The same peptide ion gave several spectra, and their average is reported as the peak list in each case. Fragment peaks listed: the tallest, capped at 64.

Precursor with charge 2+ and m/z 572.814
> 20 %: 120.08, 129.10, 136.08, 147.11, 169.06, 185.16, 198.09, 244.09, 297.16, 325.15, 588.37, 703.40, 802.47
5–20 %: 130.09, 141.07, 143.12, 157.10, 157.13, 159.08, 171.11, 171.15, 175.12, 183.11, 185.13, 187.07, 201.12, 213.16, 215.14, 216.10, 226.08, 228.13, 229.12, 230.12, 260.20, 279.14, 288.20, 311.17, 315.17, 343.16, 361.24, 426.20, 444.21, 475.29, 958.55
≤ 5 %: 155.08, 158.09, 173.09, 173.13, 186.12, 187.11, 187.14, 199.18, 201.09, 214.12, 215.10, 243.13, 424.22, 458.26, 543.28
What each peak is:
- 147.11: y1
- 260.20: y2
- 361.24: y3
- 475.29: y4
- 588.37: y5
- 703.40: y6
- 802.47: y7
- 958.55: y9
- 187.07: b2
- 244.09: b3
- 343.16: b4
- 129.10: y1-H2O
- 130.09: y1-NH3
- 458.26: y4-NH3
- 169.06: b2-H2O
- 226.08: b3-H2O
- 325.15: b4-H2O
- 424.22: b5-H2O
- 159.08: a2
- 216.10: a3
- 315.17: a4
- 157.10: internal-GV
- 187.11: internal-VD-CO
- 187.14: internal-TL-CO
- 201.12: internal-DL-CO
- 214.12: internal-GGV
- 215.10: internal-VD
- 215.14: internal-TL
- 228.13: internal-LN
- 229.12: internal-DL
- 444.21: internal-DLNT
Best candidate: EGGVVDLNTLK (0.99)
Modifications: none | Elemental formula: C49H85N13O18 | Theoretical neutral mass: 1143.6136 Da | Intensity explained: 60% | Backbone bonds with an ion: 9 of 10 | Protein's organism: Escherichia coli

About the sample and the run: The sample derives from Escherichia coli. The peptide ions were fragmented by HCD.